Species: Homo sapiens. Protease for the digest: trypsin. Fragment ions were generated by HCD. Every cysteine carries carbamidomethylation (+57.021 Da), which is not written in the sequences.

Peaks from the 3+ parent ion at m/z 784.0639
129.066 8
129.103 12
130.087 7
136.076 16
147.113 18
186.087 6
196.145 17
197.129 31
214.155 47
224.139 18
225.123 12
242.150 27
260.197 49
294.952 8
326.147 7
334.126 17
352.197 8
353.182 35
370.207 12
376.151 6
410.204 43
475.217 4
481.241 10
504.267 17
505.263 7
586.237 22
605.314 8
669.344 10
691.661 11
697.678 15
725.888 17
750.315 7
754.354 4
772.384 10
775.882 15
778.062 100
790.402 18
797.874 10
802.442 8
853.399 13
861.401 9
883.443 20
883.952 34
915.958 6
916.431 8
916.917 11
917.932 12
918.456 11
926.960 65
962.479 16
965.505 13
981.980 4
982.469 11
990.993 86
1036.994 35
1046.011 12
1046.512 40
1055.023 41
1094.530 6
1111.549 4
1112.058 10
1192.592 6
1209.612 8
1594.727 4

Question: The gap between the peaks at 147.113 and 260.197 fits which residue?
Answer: The observed gap, 113.084, agrees with the residue mass of leucine or isoleucine (L/I), 113.084.

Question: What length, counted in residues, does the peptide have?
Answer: Its length is 20 residues.

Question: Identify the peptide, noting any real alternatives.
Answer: QLQGASWELQSLRPHDEDIK - 0.99

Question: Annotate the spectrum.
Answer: y1 147.113; y2 260.197; y4 504.267; y7 853.399; y8^2+ 505.263; y10 1209.612; y10^2+ 605.314; y11^2+ 669.344; y12^2+ 725.888; y13^2+ 790.402; y14^2+ 883.443; y15^2+ 926.960; y16^2+ 962.479; y17^2+ 990.993; y18^2+ 1055.023; y19^2+ 1111.549; b2 242.150; b3 370.207; b18^2+ 1046.011; y1-18 129.103; y1-17 130.087; y10-17 1192.592; y15-17^2+ 918.456; y17-18^2+ 981.980; y17-17^2+ 982.469; y18-17^2+ 1046.512; b2-18 224.139; b2-17 225.123; b3-18 352.197; b3-17 353.182; b4-17 410.204; b5-17 481.241; b7-17 754.354; b18-18^2+ 1036.994; a2 214.155; parent-18^3+ 778.062; int(GA) 129.066; int(QG) 186.087; y14^2+ 13C 883.952; y19^2+ 13C 1112.058